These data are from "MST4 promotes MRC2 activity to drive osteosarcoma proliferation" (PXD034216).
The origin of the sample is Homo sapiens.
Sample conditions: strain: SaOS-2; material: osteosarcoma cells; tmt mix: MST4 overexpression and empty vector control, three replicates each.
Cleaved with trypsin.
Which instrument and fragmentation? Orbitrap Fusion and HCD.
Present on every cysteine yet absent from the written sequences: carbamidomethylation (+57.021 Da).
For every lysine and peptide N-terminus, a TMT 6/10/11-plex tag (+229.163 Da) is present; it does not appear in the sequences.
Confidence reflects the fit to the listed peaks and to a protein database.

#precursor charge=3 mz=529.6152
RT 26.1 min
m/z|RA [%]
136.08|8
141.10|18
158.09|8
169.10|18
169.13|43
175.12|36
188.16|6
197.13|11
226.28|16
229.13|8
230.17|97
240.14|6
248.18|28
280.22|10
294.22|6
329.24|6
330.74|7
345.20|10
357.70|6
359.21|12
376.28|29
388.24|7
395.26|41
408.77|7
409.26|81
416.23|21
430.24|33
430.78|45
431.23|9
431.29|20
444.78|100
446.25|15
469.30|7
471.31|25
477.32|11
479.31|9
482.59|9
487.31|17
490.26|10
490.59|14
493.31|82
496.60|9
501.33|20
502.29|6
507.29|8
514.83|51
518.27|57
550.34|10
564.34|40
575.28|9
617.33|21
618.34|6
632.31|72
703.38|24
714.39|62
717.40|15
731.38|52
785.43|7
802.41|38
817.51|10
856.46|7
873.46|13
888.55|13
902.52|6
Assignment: TDEGVAAPVSGGAAR
Estimated probability: 0.99
Mods: only the fixed ones
Monoisotopic mass: 1585.8263 Da
Mass error: -1.6 ppm
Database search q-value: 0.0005
From protein: Bridge-like lipid transfer protein family member 3A (BLTP3A, Q6BDS2)
Residues: 1078-1092
Measured neutral mass: 1585.824 Da
Ions assigned: 175.12 [y1], 518.27 [y6], 617.33 [y7], 714.39 [y8], 357.70 [y8++], 785.43 [y9], 856.46 [y10], 446.25 [b2], 575.28 [b3], 632.31 [b4], 731.38 [b5], 802.41 [b6], 158.09 [y1-NH3], 229.13 [y2-NH3], 703.38 [a5], 230.17 [cleaved tag]